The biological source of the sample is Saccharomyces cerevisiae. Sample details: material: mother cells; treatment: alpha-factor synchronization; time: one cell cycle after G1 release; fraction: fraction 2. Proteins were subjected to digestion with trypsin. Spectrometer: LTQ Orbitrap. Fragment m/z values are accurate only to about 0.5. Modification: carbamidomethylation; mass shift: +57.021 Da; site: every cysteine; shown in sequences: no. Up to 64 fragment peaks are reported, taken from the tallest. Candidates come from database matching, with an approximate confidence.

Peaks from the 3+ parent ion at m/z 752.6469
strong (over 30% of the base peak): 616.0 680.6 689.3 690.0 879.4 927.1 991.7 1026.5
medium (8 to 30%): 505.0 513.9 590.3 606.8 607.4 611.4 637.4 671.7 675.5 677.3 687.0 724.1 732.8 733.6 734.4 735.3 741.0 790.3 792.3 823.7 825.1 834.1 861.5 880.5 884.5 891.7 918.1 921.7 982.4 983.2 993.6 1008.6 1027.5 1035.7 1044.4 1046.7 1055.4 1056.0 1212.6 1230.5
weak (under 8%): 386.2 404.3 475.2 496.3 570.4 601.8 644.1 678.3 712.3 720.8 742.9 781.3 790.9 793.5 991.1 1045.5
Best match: RNPQDTGDCWFSDSDAEQK
Conf.: 0.99
Elemental formula: C92H134N28O37S; Calculated mass: 2254.9185 Da; Explained intensity: 70%; Bond coverage: 15 of 18; Organism: Saccharomyces cerevisiae; Precursor neutral mass: 2254.919 Da
Peaks accounted for: 386.2 y3-H2O+, 404.3 y3+, 475.2 y4+, 496.3 b4+, 513.9 y9++ or b9-H2O++, 590.3 y5+, 606.8 y10++ or b10-H2O++, 611.4 b5+, 616.0 b10++, 677.3 y6+, 678.3 y6+ iso1, 687.0 y11++, 689.3 b11++, 712.3 b6+, 732.8 b12++, 781.3 b13-H2O++, 790.3 b13++, 792.3 y7+, 793.5 y7+ iso1, 823.7 y14++, 825.1 b14-H2O++, 834.1 b14++, 861.5 y8-H2O+, 879.4 y8+, 880.5 y8+ iso1, 884.5 b8+, 891.7 b15++, 918.1 b16-H2O++, 927.1 b16++, 982.4 b17-H2O++, 991.7 b17++, 993.6 y17++, 1026.5 y9+, 1027.5 y9+ iso1, 1044.4 b9+, 1045.5 b9+ iso1, 1046.7 b18-H2O++, 1055.4 b18++, 1212.6 y10+, 1230.5 b10+